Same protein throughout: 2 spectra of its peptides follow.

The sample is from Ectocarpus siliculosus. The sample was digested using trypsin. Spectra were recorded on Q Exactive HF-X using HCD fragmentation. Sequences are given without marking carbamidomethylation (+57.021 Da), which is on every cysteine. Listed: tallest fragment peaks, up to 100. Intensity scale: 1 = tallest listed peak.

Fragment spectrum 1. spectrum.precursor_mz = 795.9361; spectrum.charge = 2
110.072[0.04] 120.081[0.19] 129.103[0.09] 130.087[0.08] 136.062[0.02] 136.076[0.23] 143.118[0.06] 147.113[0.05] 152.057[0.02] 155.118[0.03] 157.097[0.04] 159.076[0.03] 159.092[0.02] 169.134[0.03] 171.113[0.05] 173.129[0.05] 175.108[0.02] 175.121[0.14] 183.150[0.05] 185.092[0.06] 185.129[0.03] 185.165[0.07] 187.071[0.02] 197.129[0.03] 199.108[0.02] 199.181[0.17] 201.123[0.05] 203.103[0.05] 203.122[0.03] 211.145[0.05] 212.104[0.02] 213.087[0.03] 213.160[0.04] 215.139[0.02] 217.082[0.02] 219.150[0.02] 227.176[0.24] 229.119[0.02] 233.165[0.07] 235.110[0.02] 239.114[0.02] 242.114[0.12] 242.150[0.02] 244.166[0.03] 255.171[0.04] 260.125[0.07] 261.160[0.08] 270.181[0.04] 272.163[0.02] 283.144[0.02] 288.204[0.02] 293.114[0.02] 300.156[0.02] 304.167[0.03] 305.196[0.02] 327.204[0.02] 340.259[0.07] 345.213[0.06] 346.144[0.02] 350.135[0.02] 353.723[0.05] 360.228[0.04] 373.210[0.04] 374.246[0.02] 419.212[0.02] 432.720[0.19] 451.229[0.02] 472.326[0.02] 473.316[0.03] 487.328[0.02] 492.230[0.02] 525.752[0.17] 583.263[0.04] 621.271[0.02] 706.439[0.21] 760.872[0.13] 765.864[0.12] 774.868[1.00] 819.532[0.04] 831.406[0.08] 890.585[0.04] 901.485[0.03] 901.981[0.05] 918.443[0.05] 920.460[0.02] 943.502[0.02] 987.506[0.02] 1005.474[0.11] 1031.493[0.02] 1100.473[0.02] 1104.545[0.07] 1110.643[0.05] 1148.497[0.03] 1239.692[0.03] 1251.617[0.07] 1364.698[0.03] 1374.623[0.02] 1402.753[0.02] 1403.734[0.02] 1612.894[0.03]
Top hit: IIIFVSSPIEDETK
How sure: near certain, 99%
Peak assignments: Imm-F 120.08; y1-H2O+ 129.10; y1-NH3+ 130.09; y1+ 147.11; a2+ 199.18; b2+ 227.18; b3+ 340.26; internal IFV 360.23; internal IIF 374.25; internal IIFV 473.32; b4+ 487.33; y4+ 492.23; y5+ 621.27; y7+ 831.41; y8+ 918.44; y9+ 1005.47; y10+ 1104.55; y11+ 1251.62; y12+ 1364.70

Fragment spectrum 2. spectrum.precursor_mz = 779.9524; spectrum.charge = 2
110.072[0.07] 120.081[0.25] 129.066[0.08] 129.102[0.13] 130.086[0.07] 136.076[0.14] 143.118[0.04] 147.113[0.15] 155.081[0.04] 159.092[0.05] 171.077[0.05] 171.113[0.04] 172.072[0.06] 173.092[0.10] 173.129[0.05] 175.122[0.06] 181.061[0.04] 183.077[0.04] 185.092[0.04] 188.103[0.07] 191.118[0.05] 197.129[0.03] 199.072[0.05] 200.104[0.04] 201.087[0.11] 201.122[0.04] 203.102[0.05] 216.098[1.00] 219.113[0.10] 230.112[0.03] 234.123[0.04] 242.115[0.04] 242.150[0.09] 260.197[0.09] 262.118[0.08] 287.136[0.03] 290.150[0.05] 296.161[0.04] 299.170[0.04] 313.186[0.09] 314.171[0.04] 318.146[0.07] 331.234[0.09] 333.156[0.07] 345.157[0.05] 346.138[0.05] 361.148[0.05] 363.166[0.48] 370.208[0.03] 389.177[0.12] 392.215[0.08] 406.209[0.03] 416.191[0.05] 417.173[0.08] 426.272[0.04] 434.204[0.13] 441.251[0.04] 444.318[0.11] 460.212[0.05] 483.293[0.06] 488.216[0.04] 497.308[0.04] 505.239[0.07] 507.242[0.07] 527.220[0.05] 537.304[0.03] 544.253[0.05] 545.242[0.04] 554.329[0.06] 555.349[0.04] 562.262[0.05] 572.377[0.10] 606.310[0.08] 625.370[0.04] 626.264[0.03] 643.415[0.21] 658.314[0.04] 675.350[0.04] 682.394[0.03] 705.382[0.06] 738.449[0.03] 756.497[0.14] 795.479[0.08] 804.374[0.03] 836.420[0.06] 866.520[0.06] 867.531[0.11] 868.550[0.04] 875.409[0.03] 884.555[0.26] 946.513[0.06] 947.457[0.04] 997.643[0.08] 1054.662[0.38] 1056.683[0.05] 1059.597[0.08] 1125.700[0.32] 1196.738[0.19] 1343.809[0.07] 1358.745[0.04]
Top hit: TNFAAGIQIAQLALK
How sure: near certain, 99%
Peak assignments: Imm-F 120.08; internal AG 129.07; y1-H2O+ 129.10; y1-NH3+ 130.09; internal GI-CO 143.12; y1+ 147.11; internal GI 171.11; a2+ 188.10; internal FA-CO 191.12; b2-NH3+ 199.07; internal AQ 200.10; b2+ 216.10; internal FA 219.11; internal NF-CO 234.12; internal IQ 242.15; y2+ 260.20; internal NF 262.12; internal FAA 290.15; internal GIQ 299.17; internal QIA 313.19; y3+ 331.23; internal NFA 333.16; b3-H2O+ 345.16; b3-NH3+ 346.14; b3+ 363.17; internal AGIQ 370.21; a4+ 406.21; b4-H2O+ 416.19; b4-NH3+ 417.17; internal IQIA 426.27; b4+ 434.20; y4+ 444.32; b5-NH3+ 488.22; b5+ 505.24; b6-H2O+ 544.25; y5-NH3+ 555.35; b6+ 562.26; y5+ 572.38; y6+ 643.42; b7-NH3+ 658.31; b7+ 675.35; y7+ 756.50; y8-NH3+ 867.53; y8+ 884.56; y9+ 997.64; y10+ 1054.66; y11+ 1125.70; y12+ 1196.74; y13+ 1343.81

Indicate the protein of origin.
VWFA domain-containing protein (Esi_0128_0055, D8LDZ0).

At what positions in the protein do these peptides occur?
TNFAAGIQIAQLALK (79-93), IIIFVSSPIEDETK (104-117).

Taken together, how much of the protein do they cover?
The peptides cover 29 of the 447 residues, i.e. 6%.